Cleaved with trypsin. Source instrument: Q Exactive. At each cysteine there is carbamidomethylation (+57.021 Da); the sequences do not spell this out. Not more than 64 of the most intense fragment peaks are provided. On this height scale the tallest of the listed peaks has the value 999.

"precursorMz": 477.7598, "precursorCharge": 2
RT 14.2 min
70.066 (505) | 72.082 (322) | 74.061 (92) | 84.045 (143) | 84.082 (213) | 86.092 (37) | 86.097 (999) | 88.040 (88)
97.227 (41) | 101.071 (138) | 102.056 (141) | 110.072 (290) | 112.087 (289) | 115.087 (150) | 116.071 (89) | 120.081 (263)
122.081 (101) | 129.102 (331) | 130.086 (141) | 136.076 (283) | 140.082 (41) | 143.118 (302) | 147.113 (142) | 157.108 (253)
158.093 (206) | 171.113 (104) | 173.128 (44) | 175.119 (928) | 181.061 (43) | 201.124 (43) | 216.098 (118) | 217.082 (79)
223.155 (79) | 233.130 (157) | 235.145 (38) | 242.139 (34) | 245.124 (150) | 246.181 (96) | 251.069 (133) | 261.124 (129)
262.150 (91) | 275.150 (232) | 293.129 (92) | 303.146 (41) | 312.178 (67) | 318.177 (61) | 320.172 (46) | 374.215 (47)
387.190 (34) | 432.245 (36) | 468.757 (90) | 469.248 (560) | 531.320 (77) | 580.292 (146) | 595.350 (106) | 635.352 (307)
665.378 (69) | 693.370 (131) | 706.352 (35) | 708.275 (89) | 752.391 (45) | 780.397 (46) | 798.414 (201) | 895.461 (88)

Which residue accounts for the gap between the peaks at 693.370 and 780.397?
The spacing comes out at 87.027. That corresponds to serine (S), residue mass 87.032.

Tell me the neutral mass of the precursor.
Subtract 1.00728 from the m/z and multiply the result by 2: 953.505 Da.

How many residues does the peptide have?
Residues: 7.

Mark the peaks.
y1 +R 175.12
y2 +S 262.15
y5 +PYL 635.35
y5++ 318.18
y6 +Y 798.41
b2 +RY 320.17
b4 +PY 580.29
b5 +L 693.37
b6 +S 780.40
y1-H2O 157.11
y1-NH3 158.09
y2-NH3 245.12
b2-NH3 303.15
a5 665.38
prec-H2O++ 468.76
prec-NH3++ 469.25
int LS-CO 173.13
int LS 201.12
int YP-CO 233.13
int YP 261.12
Imm-P 70.07
Imm-L/I 86.10
Imm-R-NH3 112.09
Imm-Y 136.08

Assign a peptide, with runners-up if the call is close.
RYPYLSR (0.99)